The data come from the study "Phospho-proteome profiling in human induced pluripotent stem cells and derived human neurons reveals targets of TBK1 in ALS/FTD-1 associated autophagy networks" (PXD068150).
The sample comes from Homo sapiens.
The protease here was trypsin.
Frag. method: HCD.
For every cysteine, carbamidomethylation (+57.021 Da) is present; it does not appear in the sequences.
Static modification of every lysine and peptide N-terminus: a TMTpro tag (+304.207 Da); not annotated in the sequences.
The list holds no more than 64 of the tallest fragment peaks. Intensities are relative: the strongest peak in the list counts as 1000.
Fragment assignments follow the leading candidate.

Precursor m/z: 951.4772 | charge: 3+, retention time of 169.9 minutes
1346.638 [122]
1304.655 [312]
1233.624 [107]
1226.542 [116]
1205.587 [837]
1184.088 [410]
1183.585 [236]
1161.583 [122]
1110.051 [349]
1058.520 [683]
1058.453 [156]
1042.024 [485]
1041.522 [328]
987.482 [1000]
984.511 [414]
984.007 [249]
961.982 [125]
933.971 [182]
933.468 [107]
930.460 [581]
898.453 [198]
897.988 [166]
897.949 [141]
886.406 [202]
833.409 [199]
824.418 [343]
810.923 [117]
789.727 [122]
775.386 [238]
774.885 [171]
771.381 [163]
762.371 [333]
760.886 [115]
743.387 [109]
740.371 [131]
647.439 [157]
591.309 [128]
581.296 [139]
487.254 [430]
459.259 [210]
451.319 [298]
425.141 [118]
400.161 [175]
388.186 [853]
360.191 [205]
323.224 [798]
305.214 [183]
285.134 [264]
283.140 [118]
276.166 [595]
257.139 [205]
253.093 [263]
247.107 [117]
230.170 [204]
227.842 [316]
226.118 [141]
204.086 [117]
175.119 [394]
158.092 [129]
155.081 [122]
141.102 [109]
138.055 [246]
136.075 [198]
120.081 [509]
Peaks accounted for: immonium F at 120.081, immonium Y at 136.075, internal-GP at 155.081, y1-NH3 at 158.092, y1 at 175.119, internal-AGP at 226.118, internal-HD at 253.093, internal-FH-CO at 257.139, y2 at 276.166, internal-GPAG at 283.140, internal-FH at 285.134, intact tag at 305.214, y3-NH3 at 388.186, internal-FHD at 400.161, internal-HDGD at 425.141, y4-NH3 at 487.254, y5 at 591.309, y7 at 762.371, b11++ at 774.885, b11++ 13C at 775.386, b12++ at 824.418, y8 at 833.409, b13++ at 897.949, b13++ 13C at 898.453, y9 at 930.460, b14++ at 933.468, b14++ 13C at 933.971, b15++ at 961.982, y10 at 987.482, y11 at 1058.520, y12 at 1205.587, y13 at 1304.655
Top candidate: Q[Ammonia-loss]YLVFHDGDSVVFAGPAGNSVETR (prob. 35%); none of these (prob. 65%)
Measured neutral mass: 2851.410 Da